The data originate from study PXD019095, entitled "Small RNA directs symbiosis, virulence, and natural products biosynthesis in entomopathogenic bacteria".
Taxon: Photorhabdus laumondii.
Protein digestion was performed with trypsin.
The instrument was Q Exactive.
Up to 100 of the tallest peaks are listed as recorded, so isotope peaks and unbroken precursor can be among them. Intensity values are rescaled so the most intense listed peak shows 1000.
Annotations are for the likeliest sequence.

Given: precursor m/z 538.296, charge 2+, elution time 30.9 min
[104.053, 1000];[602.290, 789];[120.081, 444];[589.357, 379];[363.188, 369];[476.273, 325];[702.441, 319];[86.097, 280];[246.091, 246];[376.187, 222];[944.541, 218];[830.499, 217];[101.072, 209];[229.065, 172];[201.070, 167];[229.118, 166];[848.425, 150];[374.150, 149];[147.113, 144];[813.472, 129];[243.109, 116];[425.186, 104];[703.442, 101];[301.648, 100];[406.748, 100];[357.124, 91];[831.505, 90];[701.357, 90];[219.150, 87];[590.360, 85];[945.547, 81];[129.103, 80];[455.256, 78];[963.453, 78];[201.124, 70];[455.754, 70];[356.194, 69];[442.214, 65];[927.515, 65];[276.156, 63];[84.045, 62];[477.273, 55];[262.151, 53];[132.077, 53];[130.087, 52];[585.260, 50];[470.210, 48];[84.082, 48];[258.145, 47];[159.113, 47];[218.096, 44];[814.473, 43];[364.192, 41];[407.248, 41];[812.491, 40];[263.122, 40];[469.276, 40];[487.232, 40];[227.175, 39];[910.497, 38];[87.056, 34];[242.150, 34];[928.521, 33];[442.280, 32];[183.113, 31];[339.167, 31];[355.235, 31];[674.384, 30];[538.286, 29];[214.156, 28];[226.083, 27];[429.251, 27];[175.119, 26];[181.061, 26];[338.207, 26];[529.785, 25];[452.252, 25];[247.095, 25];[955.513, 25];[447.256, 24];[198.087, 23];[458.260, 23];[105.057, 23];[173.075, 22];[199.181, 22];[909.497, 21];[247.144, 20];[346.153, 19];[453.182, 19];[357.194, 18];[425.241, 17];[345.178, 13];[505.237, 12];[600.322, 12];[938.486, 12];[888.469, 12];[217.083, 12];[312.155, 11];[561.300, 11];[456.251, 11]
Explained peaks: y1+ +K = 147.113, y2+ +E = 276.156, y3+ +S = 363.188, y4+ +L = 476.273, y5+ +L = 589.357, y6+ +L = 702.441, y7+ +Q = 830.499, y8+ +N = 944.541, b2+ +MN = 246.091, b3+ +Q = 374.150, b4+ +L = 487.232, b5+ +L = 600.322, y1-H2O+ = 129.103, y1-NH3+ = 130.087, y2-H2O+ = 258.145, y3-H2O+ = 345.178, y4-H2O+ = 458.260, y7-H2O+ = 812.491, y7-NH3+ = 813.472, y7-H2O++ = 406.748, y8-NH3+ = 927.515, b2-NH3+ = 229.065, b3-NH3+ = 357.124, b4-NH3+ = 470.210, a2+ = 218.096, a3+ = 346.153, precursor-NH3++ = 529.785, internal-LS-H2O = 183.113, internal-LL-CO = 199.181, internal-LS = 201.124, internal-QL-CO = 214.156, internal-SE = 217.083, internal-LL = 227.175, internal-QL = 242.150, internal-NQ = 243.109, internal-QLL = 355.235, internal-NQL = 356.194, internal-NQLL = 469.276, E-H2O immonium = 84.045, K-NH3 immonium = 84.082, L/I immonium = 86.097, N immonium = 87.056, Q immonium = 101.072, M immonium = 104.053, M immonium 13C = 105.057, b2+ 13C = 247.095, internal-NQL 13C = 357.194, y3+ 13C = 364.192, y7-H2O++ 13C = 407.248, y4+ 13C = 477.273, y5+ 13C = 590.360, y6+ 13C = 703.442, y7-NH3+ 13C = 814.473, y7+ 13C = 831.505, y8-NH3+ 13C = 928.521, y8+ 13C = 945.547
Putative peptide: MNQLLLSEK
Match confidence: confident
Molecular formula: C46H82N12O15S
Calculated mass: 1074.5743 Da
Explained intensity: 64%
Backbone bonds with an ion: 8 of 8
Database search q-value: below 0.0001
Protein: Chaperone protein HtpG (htpG, Q7N0P4)
Organism: Photorhabdus laumondii
Stretches of unproven order: none
Another precursor seems to contribute: LDFVPNESR, charge 2, m/z 538.77; its peaks: y1+ = 175.119, b2+ = 229.118, y2+ = 262.151, b3+ = 376.187, y4+ = 505.237, y5+ = 602.290, y6+ = 701.357, y7+ = 848.425, y8+ = 963.453